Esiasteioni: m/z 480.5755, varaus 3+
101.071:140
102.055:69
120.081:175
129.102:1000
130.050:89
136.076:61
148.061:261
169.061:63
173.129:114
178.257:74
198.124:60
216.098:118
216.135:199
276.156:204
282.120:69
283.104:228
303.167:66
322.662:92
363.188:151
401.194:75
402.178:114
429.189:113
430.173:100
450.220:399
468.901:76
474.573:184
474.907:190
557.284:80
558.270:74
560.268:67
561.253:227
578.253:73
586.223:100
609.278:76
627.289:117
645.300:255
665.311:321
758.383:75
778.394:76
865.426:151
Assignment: QGNFKSLSQSSKE
Est. probability: 99%
Mods: none | Chemical formula: C60H98N18O23 | Error: -0.4 ppm | Bonds covered: 7 of 12 | Species: Homo sapiens | Precursor neutral mass: 1438.705 Da | Order not shown by the fragments: Q1-K5, S8-Q9
Labelled peaks:
101.07  a1
102.06  imm. E
120.08  imm. F
130.05  y1-H2O
148.06  y1
169.06  b2-NH3
198.12  KS-H2O internal
216.10  SQ internal
216.14  KS internal
276.16  y2
282.12  b3-H2O
283.10  b3-NH3
303.17  SSK internal
322.66  b6-H2O++
363.19  y3
429.19  b4-H2O
430.17  b4-NH3
450.22  y4
474.57  precursor-H2O+++
474.91  precursor-H2O+++ isotope
557.28  b5-H2O
558.27  b5-NH3
560.27  y5-H2O
561.25  y5-NH3
645.30  b6-NH3
665.31  y6
758.38  b7-NH3
778.39  y7
865.43  y8

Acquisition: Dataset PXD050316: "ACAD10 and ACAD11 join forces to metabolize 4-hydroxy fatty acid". Sample species: Homo sapiens. Peptides were produced with Glu-C as the protease. Peptides were fragmented with HCD and the spectra were recorded on Orbitrap Fusion Lumos.